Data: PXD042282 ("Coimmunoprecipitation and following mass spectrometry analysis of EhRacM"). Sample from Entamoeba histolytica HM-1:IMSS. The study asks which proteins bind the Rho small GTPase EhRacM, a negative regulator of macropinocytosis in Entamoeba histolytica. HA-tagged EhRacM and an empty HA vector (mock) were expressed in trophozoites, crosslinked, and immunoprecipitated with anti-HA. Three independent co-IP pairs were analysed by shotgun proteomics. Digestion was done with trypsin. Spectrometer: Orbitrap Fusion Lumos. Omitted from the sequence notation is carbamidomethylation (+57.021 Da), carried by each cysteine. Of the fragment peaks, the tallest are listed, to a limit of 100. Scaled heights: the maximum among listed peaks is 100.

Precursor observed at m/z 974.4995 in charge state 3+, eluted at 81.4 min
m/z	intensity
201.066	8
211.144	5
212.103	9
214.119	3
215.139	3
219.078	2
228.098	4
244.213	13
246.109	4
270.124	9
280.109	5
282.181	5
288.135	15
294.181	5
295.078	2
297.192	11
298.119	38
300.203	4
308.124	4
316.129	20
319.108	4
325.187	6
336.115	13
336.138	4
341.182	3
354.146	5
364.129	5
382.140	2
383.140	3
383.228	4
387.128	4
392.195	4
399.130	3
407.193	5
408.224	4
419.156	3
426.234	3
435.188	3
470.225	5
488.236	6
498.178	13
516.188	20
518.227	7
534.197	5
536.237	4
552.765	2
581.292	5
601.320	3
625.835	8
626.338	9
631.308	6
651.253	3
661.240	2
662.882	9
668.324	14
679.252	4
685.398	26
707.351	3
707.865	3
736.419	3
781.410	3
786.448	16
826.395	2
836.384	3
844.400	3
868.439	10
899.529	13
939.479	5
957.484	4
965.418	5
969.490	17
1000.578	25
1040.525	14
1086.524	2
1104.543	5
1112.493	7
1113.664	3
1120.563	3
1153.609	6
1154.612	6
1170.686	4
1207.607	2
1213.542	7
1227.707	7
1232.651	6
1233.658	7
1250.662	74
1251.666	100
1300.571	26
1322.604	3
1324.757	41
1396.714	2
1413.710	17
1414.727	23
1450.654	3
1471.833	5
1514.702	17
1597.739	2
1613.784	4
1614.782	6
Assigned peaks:
685.398 → y6+
786.448 → y7+ +T
899.529 → y8+ +L
1000.578 → y9+ +T
1113.664 → y10+ +I
1170.686 → y11+ +G
1227.707 → y12+ +G
1324.757 → y13+ +P
662.882 → y13++
1471.833 → y14+ +F
736.419 → y14++
246.109 → b3+ +SGT
488.236 → b5+ +IE
601.320 → b6+ +I
844.400 → b8+ +NE
957.484 → b9+ +L
1322.604 → b12+ +M[Oxidation]M[Oxidation]A
1450.654 → b13+ +Q
1597.739 → b14+ +F
228.098 → b3-H2O+
341.182 → b4-H2O+
470.225 → b5-H2O+
826.395 → b8-H2O+
939.479 → b9-H2O+
1040.525 → b10-CH4SO+
1086.524 → b10-H2O+
212.103 → internal PGG
325.187 → internal PGGI
426.234 → internal PGGIT
Best candidate: SGTIEINELM[Oxidation]M[Oxidation]AQFPGGITLTPQTALR
ID confidence: 99%
Theoretical neutral mass: 2920.4674 Da | Precursor error: +3.2 ppm | Matched intensity: 25% | Backbone bonds with an ion: 15 of 26 | From protein: EF-hand calcium-binding domain containing protein (EHI_197510, C4LVG7) | Location: 109-135 | Order not shown by the fragments: S1-T3, I4-E5, N7-E8, M10-A12, P22-R27